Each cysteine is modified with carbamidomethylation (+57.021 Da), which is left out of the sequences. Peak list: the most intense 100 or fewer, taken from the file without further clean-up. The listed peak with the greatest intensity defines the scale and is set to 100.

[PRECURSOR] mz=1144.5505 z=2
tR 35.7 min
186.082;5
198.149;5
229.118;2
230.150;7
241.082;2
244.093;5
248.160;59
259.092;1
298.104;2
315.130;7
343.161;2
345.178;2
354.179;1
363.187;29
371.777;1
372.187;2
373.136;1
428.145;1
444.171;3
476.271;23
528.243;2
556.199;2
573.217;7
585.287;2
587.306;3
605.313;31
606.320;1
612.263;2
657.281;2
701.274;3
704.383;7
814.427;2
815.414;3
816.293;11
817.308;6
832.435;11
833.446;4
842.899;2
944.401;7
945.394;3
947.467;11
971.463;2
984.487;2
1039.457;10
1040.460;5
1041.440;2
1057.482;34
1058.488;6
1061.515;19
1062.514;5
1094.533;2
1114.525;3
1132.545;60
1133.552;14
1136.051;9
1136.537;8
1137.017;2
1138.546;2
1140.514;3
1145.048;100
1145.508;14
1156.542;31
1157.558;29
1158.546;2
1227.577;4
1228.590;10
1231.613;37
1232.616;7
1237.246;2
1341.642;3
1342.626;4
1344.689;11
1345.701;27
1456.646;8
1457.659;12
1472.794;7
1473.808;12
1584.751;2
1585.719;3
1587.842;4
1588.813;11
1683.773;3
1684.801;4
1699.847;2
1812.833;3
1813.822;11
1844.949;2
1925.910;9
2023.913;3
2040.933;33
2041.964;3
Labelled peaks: y(2) +TK (248.160); y(3) +D (363.187); y(4) +I (476.271); y(5) +E (605.313); y(6) +V (704.383); y(7) +Q (832.435); y(8) +D (947.467); y(9) +N (1061.515); y(10) +A (1132.545); y(11) +V (1231.613); y(12) +L (1344.689); y(13) +K (1472.794); y(14) +D (1587.842); y(16) +EQ (1844.949); b(3) +ANE (315.130); b(4) +E (444.171); b(5) +E (573.217); b(6) +Q (701.274); b(7) +D (816.293); b(8) +K (944.401); b(9) +L (1057.482); b(10) +V (1156.542); b(11) +A (1227.577); b(12) +N (1341.642); b(13) +D (1456.646); b(15) +QV (1683.773); b(16) +E (1812.833); b(17) +I (1925.910); b(18) +D (2040.933); y(2)-H2O (230.150); y(3)-H2O (345.178); y(5)-H2O (587.306); y(7)-H2O (814.427); y(7)-NH3 (815.414); y(10)-H2O (1114.525); b(3)-NH3 (298.104); b(5)-NH3 (556.199); b(9)-H2O (1039.457); b(10)-H2O (1138.546); b(18)-NH3 (2023.913); p-NH3++ (1136.051); VE internal (229.118); EE-H2O internal (241.082); NE internal (244.093); EE internal (259.092); DQV internal (343.161); QDK internal (372.187); NEE internal (373.136); y(5) M+1 (606.320); y(7) M+1 (833.446); b(9)-H2O M+1 (1040.460); b(9) M+1 (1058.488); y(9) M+1 (1062.514); y(10) M+1 (1133.552); y(11) M+1 (1232.616); b(13) M+1 (1457.659); y(13) M+1 (1473.808)
Candidate peptides:
1. ANEEEQDKLVANDQVEIDTK | 99%
PTMs: none
Elemental formula: C94H154N26O40
Monoisotopic mass: 2287.0816 Da
Precursor mass error: +2.1 ppm
Matched intensity: 68%
From protein: BTB domain-containing protein (SMACR_07310, A0A8S8ZHR1)
Protein positions: 1551-1570
Taxon: Sordaria macrospora
Precursor neutral mass: 2287.086 Da
Order not fixed by the main ion series: A1-E3, T19-K20

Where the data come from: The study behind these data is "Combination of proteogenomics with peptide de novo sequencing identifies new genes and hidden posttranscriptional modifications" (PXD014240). The biological material was derived from Sordaria macrospora. The digestion used trypsin.